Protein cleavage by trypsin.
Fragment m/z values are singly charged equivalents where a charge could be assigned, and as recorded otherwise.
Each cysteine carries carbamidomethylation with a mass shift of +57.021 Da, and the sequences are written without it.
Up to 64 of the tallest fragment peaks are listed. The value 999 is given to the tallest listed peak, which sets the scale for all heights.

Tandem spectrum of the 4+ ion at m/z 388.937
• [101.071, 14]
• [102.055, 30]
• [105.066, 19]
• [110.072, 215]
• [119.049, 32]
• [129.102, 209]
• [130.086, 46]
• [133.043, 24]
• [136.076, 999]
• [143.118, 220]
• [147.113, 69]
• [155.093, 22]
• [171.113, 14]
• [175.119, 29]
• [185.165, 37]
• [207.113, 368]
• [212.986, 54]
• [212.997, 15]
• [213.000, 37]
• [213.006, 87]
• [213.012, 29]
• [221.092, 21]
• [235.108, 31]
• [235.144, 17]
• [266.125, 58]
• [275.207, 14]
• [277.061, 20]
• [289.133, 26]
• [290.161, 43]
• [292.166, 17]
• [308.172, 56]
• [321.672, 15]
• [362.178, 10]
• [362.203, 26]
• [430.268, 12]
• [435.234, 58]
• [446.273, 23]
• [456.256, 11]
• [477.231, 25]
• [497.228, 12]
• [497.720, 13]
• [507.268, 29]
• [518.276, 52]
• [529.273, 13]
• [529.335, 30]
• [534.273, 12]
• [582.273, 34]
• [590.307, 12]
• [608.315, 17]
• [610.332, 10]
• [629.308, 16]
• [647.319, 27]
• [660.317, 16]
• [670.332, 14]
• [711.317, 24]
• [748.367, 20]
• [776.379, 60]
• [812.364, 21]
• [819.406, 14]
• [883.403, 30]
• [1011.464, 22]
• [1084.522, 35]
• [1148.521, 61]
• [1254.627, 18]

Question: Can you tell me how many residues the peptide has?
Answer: The peptide has 13 residues.

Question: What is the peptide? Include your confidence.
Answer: AYGIHQATEM[Oxidation]CKK [confident, 99%]

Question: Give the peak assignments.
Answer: 101.071 = Imm-Q | 102.055 = Imm-E | 110.072 = Imm-H | 129.102 = y1-18 | 130.086 = y1-17 | 133.043 = Imm-C(cam) | 136.076 = Imm-Y | 143.118 = GI-28 internal | 147.113 = y1 | 171.113 = GI internal | 207.113 = a2 | 221.092 = YG internal | 235.108 = b2 | 266.125 = HQ internal | 275.207 = y2 | 289.133 = CK internal | 308.172 = GIH internal | 477.231 = b9-18^2 | 497.228 = y8-18^2 | 497.720 = y8-17^2 | 518.276 = y4-64 | 582.273 = y4 | 647.319 = y5-64 | 670.332 = b6 | 711.317 = y5 | 748.367 = y6-64 | 812.364 = y6 | 819.406 = y7-64 | 883.403 = y7 | 1011.464 = y8 | 1084.522 = y9-64 | 1148.521 = y9 | 1254.627 = y11-64

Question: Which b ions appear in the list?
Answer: b2 and b6.

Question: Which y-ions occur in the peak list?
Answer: y1, y2, y4, y5, y6, y7, y8 and y9.

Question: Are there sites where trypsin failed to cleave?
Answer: 1 altogether: after K12.